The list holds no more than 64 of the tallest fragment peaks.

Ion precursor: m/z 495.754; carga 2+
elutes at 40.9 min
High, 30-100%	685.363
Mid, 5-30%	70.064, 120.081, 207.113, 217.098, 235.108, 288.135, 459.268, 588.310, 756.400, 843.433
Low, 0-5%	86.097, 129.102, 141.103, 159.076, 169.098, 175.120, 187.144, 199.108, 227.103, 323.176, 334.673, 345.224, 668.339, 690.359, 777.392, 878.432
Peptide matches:
  FSAPENAVR	confident
PTMs: none
Molecular formula: C43H67N13O14
Organism: Homo sapiens
Precursor neutral mass: 989.493 Da
Order not fixed by the main ion series: A7-V8
Interpreted peaks: imm(P) (70.064), imm(F) (120.081), internal AP-CO (141.103), internal SA (159.076), internal AP (169.098), y(1) (175.120), internal PE-CO (199.108), a(2) (207.113), b(2)-H2O (217.098), internal PE (227.103), b(2) (235.108), b(3)-H2O (288.135), y(6)-NH3^2 (334.673), y(3) (345.224), y(4) (459.268), y(5) (588.310), y(6)-NH3 (668.339), y(6) (685.363), y(7) (756.400), y(8) (843.433)

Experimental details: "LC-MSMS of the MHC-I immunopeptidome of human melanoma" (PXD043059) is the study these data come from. The material is from Homo sapiens. Sample details: extract: MHC class I immunoprecipitated peptides. Enzyme field: none; sample not digested. Note that the instrument was orbitrap.